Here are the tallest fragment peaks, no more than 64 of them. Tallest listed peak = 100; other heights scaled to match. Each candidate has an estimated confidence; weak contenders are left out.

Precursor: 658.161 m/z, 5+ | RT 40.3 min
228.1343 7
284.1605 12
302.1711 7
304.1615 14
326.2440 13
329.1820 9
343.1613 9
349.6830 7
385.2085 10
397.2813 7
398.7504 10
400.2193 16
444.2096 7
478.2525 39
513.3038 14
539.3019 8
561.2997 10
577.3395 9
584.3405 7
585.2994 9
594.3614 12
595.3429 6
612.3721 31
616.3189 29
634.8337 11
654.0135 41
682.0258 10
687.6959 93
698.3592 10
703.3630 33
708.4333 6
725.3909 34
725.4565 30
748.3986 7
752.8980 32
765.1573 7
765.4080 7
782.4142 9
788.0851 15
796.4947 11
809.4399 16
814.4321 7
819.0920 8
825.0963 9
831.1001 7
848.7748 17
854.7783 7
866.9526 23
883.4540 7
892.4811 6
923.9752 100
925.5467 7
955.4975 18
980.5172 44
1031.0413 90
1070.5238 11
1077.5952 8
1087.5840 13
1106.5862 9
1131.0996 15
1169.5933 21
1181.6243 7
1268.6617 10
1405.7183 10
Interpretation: IVLATNIAETSITINDIVHVVDSGLHKEER
Certainty: 0.99
Calculated mass: 3285.7569 Da; Intensity explained: 85%; Bonds covered: 22 of 29; Precursor neutral mass: 3285.769 Da
Labelled peaks: internal NI (228.1343), internal TSI-H2O (284.1605), internal TSI (302.1711), y2 (304.1615), b3 (326.2440), internal TNI (329.1820), internal IND (343.1613), y5++ (349.6830), b4 (397.2813), internal LATN (400.2193), internal TIND (444.2096), y8++ (478.2525), y4 (561.2997), y10++ (585.2994), b6-H2O (594.3614), b6-NH3 (595.3429), b6 (612.3721), y16+++ (616.3189), y11++ (634.8337), y17+++ (654.0135), y18+++ (687.6959), y5 (698.3592), y12++ (703.3630), b7-NH3 (708.4333), y19+++ (725.3909), b7 (725.4565), y13++ (752.8980), y21+++ (788.0851), b8 (796.4947), y14++ (809.4399), y22+++ (831.1001), y23+++ (854.7783), y15++ (866.9526), y24+++ (892.4811), y16++ (923.9752), y8 (955.4975), y17++ (980.5172), y18++ (1031.0413), y9 (1070.5238), y19++ (1087.5840), y20++ (1131.0996), y10 (1169.5933), y21++ (1181.6243), y11 (1268.6617), y12 (1405.7183)

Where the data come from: The sample material stems from Homo sapiens. Sample details: strain: HEK293T; material: cells; treatment: MAGED2 wild type bait; genotype: MAGED2 wild type. The protein sample was treated with trypsin for digestion. Fragmentation by HCD.